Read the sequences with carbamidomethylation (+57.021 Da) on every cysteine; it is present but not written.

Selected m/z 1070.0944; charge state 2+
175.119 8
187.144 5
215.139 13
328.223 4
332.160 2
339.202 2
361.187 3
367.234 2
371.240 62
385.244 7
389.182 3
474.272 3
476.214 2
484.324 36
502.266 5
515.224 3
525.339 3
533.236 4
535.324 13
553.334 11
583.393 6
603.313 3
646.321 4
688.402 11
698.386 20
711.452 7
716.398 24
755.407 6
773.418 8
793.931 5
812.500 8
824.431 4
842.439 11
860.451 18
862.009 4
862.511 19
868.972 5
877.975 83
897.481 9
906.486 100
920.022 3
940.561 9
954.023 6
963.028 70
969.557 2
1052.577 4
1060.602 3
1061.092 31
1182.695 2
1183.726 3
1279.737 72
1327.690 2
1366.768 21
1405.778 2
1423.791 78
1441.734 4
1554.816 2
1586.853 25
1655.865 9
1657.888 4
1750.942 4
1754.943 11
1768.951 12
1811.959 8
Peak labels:
- 175.119: y1+
- 187.144: a2+
- 215.139: b2+
- 328.223: b3+
- 332.160: int PAY
- 339.202: int LGPA
- 367.234: b4-H2O+
- 371.240: y3+
- 385.244: b4+
- 389.182: int GPAY
- 476.214: int PAYGS
- 484.324: y4+
- 525.339: a6+
- 535.324: b6-H2O+
- 553.334: b6+
- 583.393: y5+
- 688.402: a7+
- 698.386: b7-H2O+
- 711.452: y6+
- 716.398: b7+
- 755.407: b8-H2O+
- 773.418: b8+
- 793.931: y14++
- 812.500: y7+
- 842.439: b9-H2O+
- 860.451: b9+
- 868.972: y16-H2O++
- 877.975: y16++
- 897.481: y17-H2O++
- 906.486: y17++
- 940.561: y8+
- 954.023: y18-H2O++
- 963.028: y18++
- 1052.577: b11-H2O+
- 1061.092: p-H2O++
- 1182.695: y10+
- 1279.737: y11+
- 1327.690: b13+
- 1366.768: y12+
- 1405.778: y13-H2O+
- 1423.791: y13+
- 1586.853: y14+
- 1655.865: b16+
- 1657.888: y15+
- 1750.942: b17-H2O+
- 1754.943: y16+
- 1768.951: b17+
- 1811.959: y17+
Best match: TLLGPAYGSPIEQTQVLPVR (confidence 0.99)
Modified residues: none; Molecular formula: C97H159N25O29; Calculated monoisotopic mass: 2138.1736 Da; Mass error: +0.3 ppm; Matched intensity: 93%; Observed mass: 2138.174 Da

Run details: Experimental condition: run type: standard. Ions fragmented via HCD. Sample: chemically synthesised peptides.